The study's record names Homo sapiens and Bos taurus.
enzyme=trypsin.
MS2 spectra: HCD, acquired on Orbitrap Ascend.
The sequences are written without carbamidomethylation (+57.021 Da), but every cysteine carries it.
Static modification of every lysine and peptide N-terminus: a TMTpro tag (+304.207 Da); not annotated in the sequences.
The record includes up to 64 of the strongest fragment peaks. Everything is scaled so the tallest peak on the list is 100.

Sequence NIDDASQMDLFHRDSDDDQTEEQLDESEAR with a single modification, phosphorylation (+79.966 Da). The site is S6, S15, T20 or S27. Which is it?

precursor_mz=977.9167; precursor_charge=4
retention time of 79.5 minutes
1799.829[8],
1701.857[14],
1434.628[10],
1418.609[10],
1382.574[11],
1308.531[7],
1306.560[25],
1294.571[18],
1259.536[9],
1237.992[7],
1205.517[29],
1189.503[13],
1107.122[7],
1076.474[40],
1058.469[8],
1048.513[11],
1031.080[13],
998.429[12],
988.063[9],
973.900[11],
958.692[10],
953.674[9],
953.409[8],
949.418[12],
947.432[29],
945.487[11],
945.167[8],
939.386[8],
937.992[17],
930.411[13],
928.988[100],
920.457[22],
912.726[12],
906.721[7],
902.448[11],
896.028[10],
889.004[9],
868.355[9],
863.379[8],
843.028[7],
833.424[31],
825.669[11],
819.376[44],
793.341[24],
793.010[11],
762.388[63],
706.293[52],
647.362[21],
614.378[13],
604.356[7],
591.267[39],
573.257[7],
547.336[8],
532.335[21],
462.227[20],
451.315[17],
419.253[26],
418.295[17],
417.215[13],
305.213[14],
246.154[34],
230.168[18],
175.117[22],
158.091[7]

The modification is located at S15, i.e. NIDDASQMDLFHRDS[Phospho]DDDQTEEQLDESEAR. For b18+++ at 825.669, y11 at 1306.560 and y12 at 1434.628, S15 gives a match and placement on T20 gives none. The modification must be on S15, not on S6, to fit b6 at 920.457, b7 at 1048.513 and b9 at 1294.571. Evidence: y6 at 706.293, y7 at 819.376 and y9 at 1076.474. Fits S15. Does not fit S27.

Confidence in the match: 0.90
Annotated peaks: 175.12 [y1 +R], 246.15 [y2 +A], 462.23 [y4 +SE], 591.27 [y5 +E], 706.29 [y6 +D], 819.38 [y7 +L], 947.43 [y8 +Q], 1076.47 [y9 +E], 1205.52 [y10 +E], 1306.56 [y11 +T], 1434.63 [y12 +Q], 419.25 [b1 +N], 532.34 [b2 +I], 647.36 [b3 +D], 762.39 [b4 +D], 833.42 [b5 +A], 920.46 [b6 +S], 1048.51 [b7 +Q], 1294.57 [b9 +MD], 1237.99 [b18++], 825.67 [b18+++], 868.36 [b19+++ +Q], 988.06 [b22+++ +TEE], 158.09 [y1-NH3], 573.26 [y5-H2O], 930.41 [y8-NH3], 1058.47 [y9-H2O], 902.45 [b6-H2O], 953.41 [precursor-H3PO4++++], 305.21 [tag ion]